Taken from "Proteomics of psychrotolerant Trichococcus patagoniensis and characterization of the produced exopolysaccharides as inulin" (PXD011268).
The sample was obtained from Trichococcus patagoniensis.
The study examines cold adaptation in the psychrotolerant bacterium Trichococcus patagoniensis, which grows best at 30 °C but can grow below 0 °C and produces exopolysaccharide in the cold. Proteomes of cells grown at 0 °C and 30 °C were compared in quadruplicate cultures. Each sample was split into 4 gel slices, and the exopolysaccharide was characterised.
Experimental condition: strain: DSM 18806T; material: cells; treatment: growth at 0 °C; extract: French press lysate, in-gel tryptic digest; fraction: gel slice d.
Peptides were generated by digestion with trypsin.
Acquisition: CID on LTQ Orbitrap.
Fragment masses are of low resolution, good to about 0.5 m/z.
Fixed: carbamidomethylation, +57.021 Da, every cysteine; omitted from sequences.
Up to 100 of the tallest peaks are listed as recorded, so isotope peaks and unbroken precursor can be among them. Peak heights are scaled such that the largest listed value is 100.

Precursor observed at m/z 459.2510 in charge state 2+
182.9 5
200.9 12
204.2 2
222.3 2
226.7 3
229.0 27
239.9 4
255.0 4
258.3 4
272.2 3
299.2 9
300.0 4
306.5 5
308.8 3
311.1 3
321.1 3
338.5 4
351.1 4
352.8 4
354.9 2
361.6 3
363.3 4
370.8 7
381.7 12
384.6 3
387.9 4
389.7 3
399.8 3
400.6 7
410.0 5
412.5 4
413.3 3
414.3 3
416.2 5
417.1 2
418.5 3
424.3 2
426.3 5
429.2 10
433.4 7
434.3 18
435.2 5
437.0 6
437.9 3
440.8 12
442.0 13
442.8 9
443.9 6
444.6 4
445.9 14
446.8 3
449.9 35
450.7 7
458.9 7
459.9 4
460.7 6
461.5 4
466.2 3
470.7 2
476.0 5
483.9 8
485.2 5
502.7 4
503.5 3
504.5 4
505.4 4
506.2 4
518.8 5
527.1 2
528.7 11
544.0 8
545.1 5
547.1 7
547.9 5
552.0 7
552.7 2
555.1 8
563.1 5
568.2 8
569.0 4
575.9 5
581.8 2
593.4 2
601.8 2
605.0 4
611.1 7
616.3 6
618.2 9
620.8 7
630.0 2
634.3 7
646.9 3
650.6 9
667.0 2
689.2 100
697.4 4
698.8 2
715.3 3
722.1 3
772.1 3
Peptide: VEAALASEK
Probability: 98%
Modifications: none | Formula: C39H68N10O15 | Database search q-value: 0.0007 | From protein: Small ribosomal subunit protein uS19 (rpsS, A0A2T5IP91) | Residues: 19-27 | Neutral mass: 916.487 Da | Residues the ladder does not order: V1-E2, L5-A6, S7-K9
Matched peaks:
y7 689.2
precursor-18^2 449.9
b2 229.0
a2 200.9
y6 618.2
b6 555.1
y5 547.1